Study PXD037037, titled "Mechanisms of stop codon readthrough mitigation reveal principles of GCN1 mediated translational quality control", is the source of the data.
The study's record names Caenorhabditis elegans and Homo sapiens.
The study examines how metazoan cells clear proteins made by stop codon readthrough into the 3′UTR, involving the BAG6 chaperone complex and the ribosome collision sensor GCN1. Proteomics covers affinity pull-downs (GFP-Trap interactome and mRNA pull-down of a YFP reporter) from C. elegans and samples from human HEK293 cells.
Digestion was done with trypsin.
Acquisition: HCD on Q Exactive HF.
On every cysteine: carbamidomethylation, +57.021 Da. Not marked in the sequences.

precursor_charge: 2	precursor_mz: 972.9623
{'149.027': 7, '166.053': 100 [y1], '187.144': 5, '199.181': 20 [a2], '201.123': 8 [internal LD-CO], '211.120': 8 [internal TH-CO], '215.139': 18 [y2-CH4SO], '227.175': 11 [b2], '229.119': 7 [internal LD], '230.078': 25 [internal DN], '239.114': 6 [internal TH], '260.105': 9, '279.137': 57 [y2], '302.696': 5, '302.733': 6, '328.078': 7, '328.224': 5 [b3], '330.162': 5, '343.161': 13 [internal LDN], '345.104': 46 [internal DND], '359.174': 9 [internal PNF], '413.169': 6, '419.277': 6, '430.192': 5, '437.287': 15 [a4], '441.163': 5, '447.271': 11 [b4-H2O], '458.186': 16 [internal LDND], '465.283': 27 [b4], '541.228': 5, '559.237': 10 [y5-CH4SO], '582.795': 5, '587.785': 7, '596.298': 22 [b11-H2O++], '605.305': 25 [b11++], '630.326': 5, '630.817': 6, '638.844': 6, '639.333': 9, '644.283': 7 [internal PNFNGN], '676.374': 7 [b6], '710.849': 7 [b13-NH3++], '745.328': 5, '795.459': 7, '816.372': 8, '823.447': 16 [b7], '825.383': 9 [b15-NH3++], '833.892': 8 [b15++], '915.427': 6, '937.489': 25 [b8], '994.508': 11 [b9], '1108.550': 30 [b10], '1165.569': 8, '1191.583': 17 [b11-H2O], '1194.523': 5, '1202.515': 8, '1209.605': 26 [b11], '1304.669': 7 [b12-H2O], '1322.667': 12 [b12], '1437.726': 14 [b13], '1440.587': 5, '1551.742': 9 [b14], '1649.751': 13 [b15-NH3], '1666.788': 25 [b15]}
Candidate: IITHPNFNGNTLDNDIM[Oxidation] (0.99)
Modified residues: oxidation on M17; Chemical formula: C83H129N23O29S; Theoretical neutral mass: 1943.9047 Da; Error: +2.7 ppm; Cleavages seen: 14 of 16; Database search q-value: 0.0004; Species: Sus scrofa; Residues whose order the peaks leave open: P5-N6